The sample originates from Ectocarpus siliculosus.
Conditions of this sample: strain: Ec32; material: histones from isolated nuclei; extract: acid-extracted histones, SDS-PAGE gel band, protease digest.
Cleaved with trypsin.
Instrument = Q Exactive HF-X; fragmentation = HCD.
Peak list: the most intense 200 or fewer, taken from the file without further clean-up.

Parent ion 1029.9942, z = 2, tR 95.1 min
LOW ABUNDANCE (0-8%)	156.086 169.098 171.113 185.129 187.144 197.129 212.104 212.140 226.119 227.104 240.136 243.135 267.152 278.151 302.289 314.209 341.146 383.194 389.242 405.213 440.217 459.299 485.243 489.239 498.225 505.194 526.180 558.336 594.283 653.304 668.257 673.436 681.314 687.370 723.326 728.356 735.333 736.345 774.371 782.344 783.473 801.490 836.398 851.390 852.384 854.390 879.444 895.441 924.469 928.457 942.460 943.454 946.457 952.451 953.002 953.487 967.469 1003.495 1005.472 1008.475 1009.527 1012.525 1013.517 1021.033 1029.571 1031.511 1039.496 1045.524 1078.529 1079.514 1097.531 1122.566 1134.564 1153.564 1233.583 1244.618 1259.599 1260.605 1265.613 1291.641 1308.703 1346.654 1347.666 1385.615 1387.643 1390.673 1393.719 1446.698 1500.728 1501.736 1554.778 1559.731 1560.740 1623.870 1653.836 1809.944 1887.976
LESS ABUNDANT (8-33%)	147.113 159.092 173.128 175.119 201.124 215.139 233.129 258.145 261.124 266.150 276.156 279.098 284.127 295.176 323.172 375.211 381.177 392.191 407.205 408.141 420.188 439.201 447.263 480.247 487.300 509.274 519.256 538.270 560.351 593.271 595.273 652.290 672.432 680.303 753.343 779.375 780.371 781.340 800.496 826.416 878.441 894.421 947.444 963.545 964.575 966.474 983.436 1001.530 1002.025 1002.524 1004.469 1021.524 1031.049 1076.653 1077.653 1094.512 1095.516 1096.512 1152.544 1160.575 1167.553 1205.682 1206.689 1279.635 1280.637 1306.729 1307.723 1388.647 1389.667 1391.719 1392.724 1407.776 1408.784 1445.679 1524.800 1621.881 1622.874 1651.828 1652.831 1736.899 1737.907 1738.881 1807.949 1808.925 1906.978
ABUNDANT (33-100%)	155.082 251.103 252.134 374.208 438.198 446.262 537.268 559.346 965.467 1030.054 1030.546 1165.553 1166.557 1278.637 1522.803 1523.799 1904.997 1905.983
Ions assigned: 175.119 y1, 407.205 y3, 593.271 y5, 680.303 y6, 779.375 y7, 878.441 y8, 1165.553 y11, 1278.637 y12, 1391.719 y13, 1554.778 y14, 1651.828 y15, 826.416 y15 2+, 279.098 b2, 408.141 b3, 505.194 b4, 668.257 b5, 781.340 b6, 894.421 b7, 965.467 b8, 1094.512 b9, 947.444 b8-H2O, 251.103 a2, 374.208 PYL internal, 687.370 PYLIAE internal, 375.211 PYL internal isotope, 780.371 y7 isotope, 782.344 b6 isotope, 879.444 y8 isotope, 966.474 b8 isotope, 967.469 b8 2nd isotope, 1095.516 b9 isotope, 1166.557 y11 isotope, 1167.553 y11 2nd isotope, 1279.635 y12 isotope, 1280.637 y12 2nd isotope, 1392.724 y13 isotope, 1393.719 y13 2nd isotope, 1652.831 y15 isotope, 1653.836 y15 2nd isotope
Match: DYEPYLIAESVVSGETMR
Confidence in the match: 90%
Modifications: none
Formula: C90H139N21O32S
Calculated mass: 2057.9616 Da
Matched intensity: 27%
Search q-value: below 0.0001
Measured neutral mass: 2057.974 Da
Likely also present: GPPADVDTTELYQILGIEK (2+, m/z 1030.03): 147.113 y1, 155.082 b2, 252.134 b3, 276.156 y2, 323.172 b4, 389.242 y3, 438.198 b5, 446.262 y4, 537.268 b6, 559.346 y5, 652.290 b7, 672.432 y6, 753.343 b8, 854.390 b9, 963.545 y8, 983.436 b10, 1096.512 b11, 1205.682 y10, 1306.729 y11, 1387.643 b13, 1407.776 y12, 1500.728 b14, 1522.803 y13, 1736.899 y15, 1904.997 y17